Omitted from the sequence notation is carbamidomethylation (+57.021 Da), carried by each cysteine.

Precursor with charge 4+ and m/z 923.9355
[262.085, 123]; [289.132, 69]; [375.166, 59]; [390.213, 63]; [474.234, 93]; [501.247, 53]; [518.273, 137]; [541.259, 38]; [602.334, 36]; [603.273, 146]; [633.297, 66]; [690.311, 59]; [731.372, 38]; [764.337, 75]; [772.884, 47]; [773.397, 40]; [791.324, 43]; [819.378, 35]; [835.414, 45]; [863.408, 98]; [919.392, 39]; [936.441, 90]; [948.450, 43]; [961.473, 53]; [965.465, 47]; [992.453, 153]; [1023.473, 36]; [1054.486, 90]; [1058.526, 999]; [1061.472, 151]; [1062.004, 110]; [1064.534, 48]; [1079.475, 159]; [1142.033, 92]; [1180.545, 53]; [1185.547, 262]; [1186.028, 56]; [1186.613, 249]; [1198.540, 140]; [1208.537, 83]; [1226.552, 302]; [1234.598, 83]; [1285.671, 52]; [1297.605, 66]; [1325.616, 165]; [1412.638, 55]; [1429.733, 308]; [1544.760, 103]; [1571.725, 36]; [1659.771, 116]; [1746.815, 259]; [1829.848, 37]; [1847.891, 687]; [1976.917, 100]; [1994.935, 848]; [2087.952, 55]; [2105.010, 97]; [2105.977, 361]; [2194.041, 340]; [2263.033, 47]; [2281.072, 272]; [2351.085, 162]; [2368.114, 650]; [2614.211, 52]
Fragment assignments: 390.21 -> y3+ +WGK, 518.27 -> y4+ +Q, 633.30 -> y5+ +D, 961.47 -> y9+, 1058.53 -> y10+ +P, 1186.61 -> y11+ +K, 1285.67 -> y12+ +V, 1429.73 -> y14+ +GS, 1544.76 -> y15+ +D, 772.88 -> y15++, 1659.77 -> y16+ +D, 1746.82 -> y17+ +S, 1847.89 -> y18+ +T, 1994.94 -> y19+ +F, 1062.00 -> y20++ +Q, 2194.04 -> y21+ +A, 2281.07 -> y22+ +S, 2368.11 -> y23+ +S, 2614.21 -> y25+ +FV, 262.09 -> b2+ +TC, 764.34 -> b7+, 863.41 -> b8+ +V, 992.45 -> b9+ +E, 1079.48 -> b10+ +S, 1226.55 -> b11+ +F, 1325.62 -> b12+ +V, 1412.64 -> b13+ +S, 501.25 -> y4-NH3+, 1829.85 -> y18-H2O+, 1976.92 -> y19-H2O+, 2105.01 -> y20-H2O+, 2105.98 -> y20-NH3+, 2263.03 -> y22-H2O+, 2351.09 -> y23-NH3+, 1061.47 -> b10-H2O+, 1208.54 -> b11-H2O+, 835.41 -> a8+, 289.13 -> internal-CK, 375.17 -> internal-PGGY, 474.23 -> internal-PGGYV, 541.26 -> internal-PGSALD, 603.27 -> internal-PGGYVE
Sequence: TCKPGGYVESFVSSAQFTSDDGSVKPGSALDQWGK
Conf.: firm
Other contenders: none close
Modified residues: only the fixed ones; Formula: C161H242N42O56S; Theoretical neutral mass: 3691.7101 Da; Mass error: +0.8 ppm; Bonds covered: 23 of 34; Observed mass: 3691.713 Da; Order not fixed by the main ion series: T1-C2, K3-Y7, G22-S23, G27-L30, W33-K35

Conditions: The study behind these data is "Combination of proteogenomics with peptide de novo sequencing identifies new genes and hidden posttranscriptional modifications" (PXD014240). The material is from Sordaria macrospora. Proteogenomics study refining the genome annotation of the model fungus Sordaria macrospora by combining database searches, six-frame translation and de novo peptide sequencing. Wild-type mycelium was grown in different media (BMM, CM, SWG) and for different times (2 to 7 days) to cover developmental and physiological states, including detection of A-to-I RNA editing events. Proteolysis: trypsin.